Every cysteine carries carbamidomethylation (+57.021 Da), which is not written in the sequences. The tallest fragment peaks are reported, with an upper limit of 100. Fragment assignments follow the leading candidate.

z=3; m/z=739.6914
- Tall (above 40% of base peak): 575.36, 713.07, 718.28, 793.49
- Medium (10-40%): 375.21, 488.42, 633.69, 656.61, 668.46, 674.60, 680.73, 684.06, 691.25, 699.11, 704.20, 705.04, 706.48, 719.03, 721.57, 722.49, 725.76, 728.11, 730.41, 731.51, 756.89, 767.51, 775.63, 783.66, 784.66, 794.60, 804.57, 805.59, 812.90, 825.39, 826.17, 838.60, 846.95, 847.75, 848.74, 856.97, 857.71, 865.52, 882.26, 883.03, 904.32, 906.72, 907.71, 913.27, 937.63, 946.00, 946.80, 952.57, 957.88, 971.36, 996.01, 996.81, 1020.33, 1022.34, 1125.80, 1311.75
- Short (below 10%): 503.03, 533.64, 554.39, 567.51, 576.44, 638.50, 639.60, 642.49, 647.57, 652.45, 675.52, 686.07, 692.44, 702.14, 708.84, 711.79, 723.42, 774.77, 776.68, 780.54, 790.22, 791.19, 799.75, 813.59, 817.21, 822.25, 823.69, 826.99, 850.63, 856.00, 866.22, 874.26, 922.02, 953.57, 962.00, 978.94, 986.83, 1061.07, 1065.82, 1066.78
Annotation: [(375.21, "y3"), (488.42, "y4"), (554.39, "b9-H2O^2"), (575.36, "y5"), (576.44, "y5 M+1"), (652.45, "b5"), (656.61, "b10^2"), (706.48, "y6"), (713.07, "b11^2"), (783.66, "y13^2"), (793.49, "y7"), (794.60, "y7 M+1"), (822.25, "b13^2"), (865.52, "b14^2"), (906.72, "y8"), (907.71, "y8 M+1"), (922.02, "b15^2"), (957.88, "b16^2"), (971.36, "y16^2"), (1022.34, "b17^2"), (1311.75, "b10")]
Best hit: FEDLFSKEEWLSMSLAER [secure]
Modifications: none; Calculated mass: 2216.0460 Da; Error: +2.9 ppm; Share of listed intensity explained: 30%; Backbone bonds with an ion: 10 of 17; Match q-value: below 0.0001; Protein match: Uncharacterized protein (NWMN_2376, A0A0H3KIR9); Precursor neutral mass: 2216.052 Da; Order not shown by the fragments: F1-E2, D3-F5, S6-W10

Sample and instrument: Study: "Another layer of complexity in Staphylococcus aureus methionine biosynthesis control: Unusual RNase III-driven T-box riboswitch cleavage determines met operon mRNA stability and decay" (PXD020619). The sample comes from Staphylococcus aureus subsp. aureus str. Newman. The sample: strain: Newman; material: cells; medium: chemically defined medium without methionine; treatment: methionine addition after methionine deprivation; dose: 10 mM methionine; time: 240 min after methionine addition; method: Orbitrap Elite, label-free. The proteins underwent trypsin digestion. The experiment used CID for fragmentation. Low-resolution MS/MS; allow 0.5 m/z on fragment masses.